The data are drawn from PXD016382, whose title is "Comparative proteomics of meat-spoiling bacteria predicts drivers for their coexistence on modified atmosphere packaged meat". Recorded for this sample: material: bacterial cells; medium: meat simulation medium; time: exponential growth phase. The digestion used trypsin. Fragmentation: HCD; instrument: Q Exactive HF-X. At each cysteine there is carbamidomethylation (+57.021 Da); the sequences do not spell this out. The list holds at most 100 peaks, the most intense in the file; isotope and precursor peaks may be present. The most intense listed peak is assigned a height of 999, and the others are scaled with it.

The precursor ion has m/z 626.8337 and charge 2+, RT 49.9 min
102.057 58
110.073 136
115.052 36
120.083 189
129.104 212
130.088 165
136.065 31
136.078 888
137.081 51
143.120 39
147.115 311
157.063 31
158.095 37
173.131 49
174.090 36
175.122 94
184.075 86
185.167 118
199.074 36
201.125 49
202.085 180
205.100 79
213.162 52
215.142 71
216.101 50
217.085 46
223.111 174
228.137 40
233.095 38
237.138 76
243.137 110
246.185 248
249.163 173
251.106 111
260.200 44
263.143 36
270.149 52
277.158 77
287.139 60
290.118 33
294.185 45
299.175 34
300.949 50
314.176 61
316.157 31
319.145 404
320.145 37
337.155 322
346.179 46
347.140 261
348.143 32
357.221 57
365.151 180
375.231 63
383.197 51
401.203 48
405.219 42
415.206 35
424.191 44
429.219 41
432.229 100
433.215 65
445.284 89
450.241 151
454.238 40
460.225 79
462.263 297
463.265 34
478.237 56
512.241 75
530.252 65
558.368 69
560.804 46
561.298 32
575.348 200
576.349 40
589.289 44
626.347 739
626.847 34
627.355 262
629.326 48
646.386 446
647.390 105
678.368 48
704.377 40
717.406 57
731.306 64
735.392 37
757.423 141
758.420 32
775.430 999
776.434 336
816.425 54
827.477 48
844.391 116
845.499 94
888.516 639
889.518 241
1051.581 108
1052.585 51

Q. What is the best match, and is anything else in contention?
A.
1) GGSYIEALSEVK 99%

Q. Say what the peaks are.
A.
102.057 → Imm-E
115.052 → b2+
129.104 → y1-H2O+
130.088 → y1-NH3+
136.078 → Imm-Y
137.081 → Imm-Y iso1
147.115 → y1+
173.131 → internal LS-CO
174.090 → a3+
184.075 → b3-H2O+
199.074 → internal SE-H2O
201.125 → internal LS
202.085 → b3+
215.142 → internal IE-CO
217.085 → internal SE
223.111 → internal SY-CO
233.095 → internal SY-H2O
243.137 → internal IE
246.185 → y2+
249.163 → internal YI-CO
251.106 → internal SY
277.158 → internal YI
314.176 → internal IEA
316.157 → internal SEV
337.155 → a4+
347.140 → b4-H2O+
348.143 → b4-H2O+ iso1
357.221 → y3-H2O+
365.151 → b4+
375.231 → y3+
450.241 → a5+
460.225 → b5-H2O+
462.263 → y4+
463.265 → y4+ iso1
478.237 → b5+
560.804 → y10-H2O++
561.298 → y10-NH3++
575.348 → y5+
576.349 → y5+ iso1
646.386 → y6+
647.390 → y6+ iso1
757.423 → y7-H2O+
758.420 → y7-H2O+ iso1
775.430 → y7+
776.434 → y7+ iso1
888.516 → y8+
889.518 → y8+ iso1
1051.581 → y9+
1052.585 → y9+ iso1

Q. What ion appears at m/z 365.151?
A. m/z 365.151 is b4+: the first 4 residues (GGSY), charge 1+.

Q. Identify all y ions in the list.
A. y1, y2, y3, y4, y5, y6, y7, y8 and y9.